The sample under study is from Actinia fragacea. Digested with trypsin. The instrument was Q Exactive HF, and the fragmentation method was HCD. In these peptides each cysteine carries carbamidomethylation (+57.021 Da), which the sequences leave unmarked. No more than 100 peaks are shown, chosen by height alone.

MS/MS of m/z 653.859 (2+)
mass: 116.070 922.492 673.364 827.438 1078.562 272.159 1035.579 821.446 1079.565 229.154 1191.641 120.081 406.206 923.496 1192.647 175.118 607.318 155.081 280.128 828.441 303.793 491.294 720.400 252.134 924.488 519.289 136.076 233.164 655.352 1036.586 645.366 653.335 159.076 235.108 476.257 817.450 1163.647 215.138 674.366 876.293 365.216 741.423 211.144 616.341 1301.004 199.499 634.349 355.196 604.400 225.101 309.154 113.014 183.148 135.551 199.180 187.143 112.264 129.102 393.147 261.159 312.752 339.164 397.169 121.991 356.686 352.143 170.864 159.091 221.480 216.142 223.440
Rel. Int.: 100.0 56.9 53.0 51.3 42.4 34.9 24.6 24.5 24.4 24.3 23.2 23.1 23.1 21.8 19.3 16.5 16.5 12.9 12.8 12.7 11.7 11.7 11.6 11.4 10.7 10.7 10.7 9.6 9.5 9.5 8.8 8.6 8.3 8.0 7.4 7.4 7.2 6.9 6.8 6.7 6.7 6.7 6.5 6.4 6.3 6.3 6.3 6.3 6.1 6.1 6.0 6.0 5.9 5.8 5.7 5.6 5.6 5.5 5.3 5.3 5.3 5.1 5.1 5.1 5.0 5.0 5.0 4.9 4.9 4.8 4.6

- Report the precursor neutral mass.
  1305.703 Da, calculated as (m/z − 1.00728) × 2.

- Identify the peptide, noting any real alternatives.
  GPPGPPGLPGPPGLP (prob. 0.99)

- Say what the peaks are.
  - y1, 116.070
- b2, 155.081
- y2-H2O, 211.144
- y2, 229.154
- b3, 252.134
- b4, 309.154
- y4-H2O, 365.216
- b5, 406.206
- int. PGPPGL, 519.289
- y7, 634.349
- a8, 645.366
- b8, 673.364
- b8 iso1, 674.366
- b10, 827.438
- b10 iso1, 828.441
- b13, 1078.562
- b13 iso1, 1079.565
- a14, 1163.647
- b14, 1191.641
- b14 iso1, 1192.647

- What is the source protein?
  Collagen alpha-1(IX) chain-like (LOC116296641, A0A6P8I6A9, Actinia tenebrosa), residues 99 to 113.